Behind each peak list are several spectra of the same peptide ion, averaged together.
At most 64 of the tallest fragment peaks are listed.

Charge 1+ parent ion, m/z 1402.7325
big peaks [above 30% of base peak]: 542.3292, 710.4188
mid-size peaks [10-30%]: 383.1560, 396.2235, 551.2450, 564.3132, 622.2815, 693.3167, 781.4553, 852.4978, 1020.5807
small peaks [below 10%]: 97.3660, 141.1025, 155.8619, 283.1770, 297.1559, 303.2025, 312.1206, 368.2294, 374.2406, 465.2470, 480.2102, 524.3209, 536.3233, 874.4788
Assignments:
303.2025,y_3
374.2406,y_4
542.3292,y_6
710.4188,y_8
781.4553,y_9
852.4978,y_10
1020.5807,y_12
312.1206,b_3
383.1560,b_4
480.2102,b_5
551.2450,b_6
622.2815,b_7
693.3167,b_8
297.1559,int. PAAG
396.2235,int. PAAGV
465.2470,int. PAPAAG
Top hit: Q[Gln->pyro-Glu]EAAPAAAPAPAAGVK
Match probability: 0.99
Modified residues: cyclisation to pyroglutamate on Q1; Elemental formula: C62H99N17O20; Intensity explained: 89%; Backbone bonds with an ion: 9 of 15; Source protein: Dihydrolipoyllysine-residue acetyltransferase component of pyruvate dehydrogenase complex (aceF, P06959); Position in protein: 192-207; Taxon: Escherichia coli; Residues the ladder does not order: Q1-A3, P9-A10, P11-A12, G14-K16

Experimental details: Organism of origin: Escherichia coli. Method used for fragmentation: HCD.